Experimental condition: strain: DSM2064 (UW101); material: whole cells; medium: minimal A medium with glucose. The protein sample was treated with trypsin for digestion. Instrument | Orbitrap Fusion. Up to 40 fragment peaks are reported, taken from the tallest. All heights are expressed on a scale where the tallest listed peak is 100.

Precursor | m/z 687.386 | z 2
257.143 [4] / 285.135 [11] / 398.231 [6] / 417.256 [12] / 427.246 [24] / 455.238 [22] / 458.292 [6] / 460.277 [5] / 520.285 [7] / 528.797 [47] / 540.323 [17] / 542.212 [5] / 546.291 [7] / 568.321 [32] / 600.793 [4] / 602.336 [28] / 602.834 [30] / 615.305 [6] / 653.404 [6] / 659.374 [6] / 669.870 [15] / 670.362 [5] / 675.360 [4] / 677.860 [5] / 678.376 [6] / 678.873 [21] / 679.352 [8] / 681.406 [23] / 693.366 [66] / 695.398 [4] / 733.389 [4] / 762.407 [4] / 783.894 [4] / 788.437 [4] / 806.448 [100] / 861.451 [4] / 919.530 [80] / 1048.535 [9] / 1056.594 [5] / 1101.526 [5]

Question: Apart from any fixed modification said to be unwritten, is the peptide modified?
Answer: No, none to report.

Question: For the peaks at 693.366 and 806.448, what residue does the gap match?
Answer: The spacing of 113.082 matches leucine or isoleucine (L/I), whose residue mass is 113.084.

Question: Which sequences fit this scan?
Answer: GLFHLLFENKR (firm, 99%)

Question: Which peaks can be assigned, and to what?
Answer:
mz,ion
417.256,y3
546.291,y4
693.366,y5
806.448,y6
919.530,y7
460.277,y7^2+
1056.594,y8
528.797,y8^2+
602.336,y9^2+
455.238,b4
568.321,b5
681.406,b6
675.360,y5-18
788.437,y6-18
520.285,y8-17^2+
427.246,a4
540.323,a5
678.376,precursor-18^2+
678.873,precursor-17^2+
285.135,int. FH
602.834,y9^2+ iso1